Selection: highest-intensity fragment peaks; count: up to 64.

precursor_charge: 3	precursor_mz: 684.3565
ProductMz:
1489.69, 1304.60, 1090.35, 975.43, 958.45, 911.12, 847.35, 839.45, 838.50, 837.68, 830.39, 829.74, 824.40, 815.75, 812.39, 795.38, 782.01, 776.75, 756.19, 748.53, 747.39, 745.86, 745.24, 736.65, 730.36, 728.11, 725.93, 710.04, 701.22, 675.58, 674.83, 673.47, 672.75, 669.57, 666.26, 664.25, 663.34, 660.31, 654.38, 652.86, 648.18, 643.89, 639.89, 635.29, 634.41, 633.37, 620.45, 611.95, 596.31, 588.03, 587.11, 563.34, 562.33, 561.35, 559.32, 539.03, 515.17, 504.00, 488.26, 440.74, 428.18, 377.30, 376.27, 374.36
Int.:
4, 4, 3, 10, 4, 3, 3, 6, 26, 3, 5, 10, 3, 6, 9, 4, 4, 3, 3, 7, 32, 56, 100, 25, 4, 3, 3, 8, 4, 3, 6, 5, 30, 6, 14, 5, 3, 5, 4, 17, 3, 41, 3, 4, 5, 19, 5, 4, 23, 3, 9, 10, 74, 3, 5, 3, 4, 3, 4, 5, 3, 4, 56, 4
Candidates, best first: {"QQWQQLYDTLNAWK[TMT6plex]": "99%"}
Theoretical neutral mass: 2050.0475 Da | Intensity explained: 68% | Bonds covered: 8 of 13 | Protein match: Eukaryotic translation initiation factor 3 subunit M (EIF3M, Q7L2H7) | Position in protein: 345-358 | Protein's organism: Homo sapiens | Measured neutral mass: 2050.048 Da
Fragment matches: 745.24 = b(12)^2, 562.33 = y(2), 376.27 = y(1), 643.89 = b(10)-H2O^2, 747.39 = y(4), 838.50 = b(13)^2, 736.65 = b(12)-H2O^2, 596.31 = b(9)^2, 633.37 = y(3), 652.86 = b(10)^2, 975.43 = b(7), 829.74 = b(13)-H2O^2 or b(13)-NH3^2, 563.34 = y(2) iso1, 812.39 = b(6), 587.11 = b(9)-H2O^2, 748.53 = y(4) iso1, 620.45 = y(8)^2, 634.41 = y(3) iso1, 730.36 = y(4)-NH3, 795.38 = b(6)-NH3, 1489.69 = b(12), 958.45 = b(7)-NH3, 488.26 = b(7)^2, 377.30 = y(1) iso1, 1304.60 = b(10), 1090.35 = b(8)

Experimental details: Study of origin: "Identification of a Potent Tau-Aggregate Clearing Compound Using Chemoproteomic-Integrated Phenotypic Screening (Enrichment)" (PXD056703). The sample is from Homo sapiens. Recorded for this sample: strain: SH-SY5Y; material: cell lysate; extract: streptavidin enrichment of probe-labelled proteins. Protein cleavage by trypsin. The mass spectrometer used was Orbitrap Fusion Lumos, with CID as the fragmentation method. MS2 resolution: low (0.5 m/z tolerance).